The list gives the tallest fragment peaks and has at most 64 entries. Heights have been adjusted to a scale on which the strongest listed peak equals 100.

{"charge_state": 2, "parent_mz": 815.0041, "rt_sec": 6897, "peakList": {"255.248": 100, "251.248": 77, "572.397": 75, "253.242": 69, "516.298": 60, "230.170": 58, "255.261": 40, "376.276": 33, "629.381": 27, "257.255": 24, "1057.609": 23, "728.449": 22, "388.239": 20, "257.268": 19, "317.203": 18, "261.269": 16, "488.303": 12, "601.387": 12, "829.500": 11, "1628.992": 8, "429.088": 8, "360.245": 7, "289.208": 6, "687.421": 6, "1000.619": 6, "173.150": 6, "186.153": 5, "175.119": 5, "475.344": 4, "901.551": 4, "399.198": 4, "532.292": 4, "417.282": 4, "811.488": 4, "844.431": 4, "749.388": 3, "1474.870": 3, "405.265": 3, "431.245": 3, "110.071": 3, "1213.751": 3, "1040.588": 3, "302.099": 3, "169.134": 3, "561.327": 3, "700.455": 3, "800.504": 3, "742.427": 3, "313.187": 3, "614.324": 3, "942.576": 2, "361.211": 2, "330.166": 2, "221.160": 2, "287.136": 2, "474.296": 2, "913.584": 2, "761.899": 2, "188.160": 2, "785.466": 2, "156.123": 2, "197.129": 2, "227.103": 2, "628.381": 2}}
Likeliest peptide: (tmt)-SAQIVTLDPVK(tmt)
Confidence: confident, 99%
Chemical formula: C68[13C]8H131N15[15N]2O21
Monoisotopic mass: 1627.9915 Da
Mass error: +1.3 ppm
Intensity explained: 49%
Cleavages seen: 10 of 10
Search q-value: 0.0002
Taxon: Cyprinodon variegatus
Measured neutral mass: 1627.994 Da
Stretches of unproven order: none
Annotated peaks:
230.170: intact tag
289.208: a1
313.187: internal AQI
317.203: b1
330.166: internal TLD
360.245: a2
376.276: y1
388.239: b2
475.344: y2
488.303: a3
516.298: b3
572.397: y3
601.387: a4
629.381: b4
687.421: y4
700.455: a5
728.449: b5
800.504: y5
811.488: b6-H2O
829.500: b6
901.551: y6
942.576: b7
1000.619: y7
1040.588: b8-NH3
1057.609: b8
1628.992: precursor

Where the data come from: Organism of origin: Cyprinodon variegatus. The study asks how the synthetic estrogen ethinyl estradiol changes the liver proteome of adult male sheepshead minnow. Fish were exposed to 100 ng/L ethinyl estradiol or a DMSO solvent control for 7 days. Five pools per treatment, each of three fish, were labelled in one TMT10-plex set and split into 8 fractions. Sample conditions: run type: fraction series; material: liver; sex: male; TMT mix: 5 ethinyl estradiol 100 ng/L pools and 5 solvent control (DMSO) pools; time: 7 days exposure. The protease here was trypsin. Spectra from LTQ Orbitrap Elite.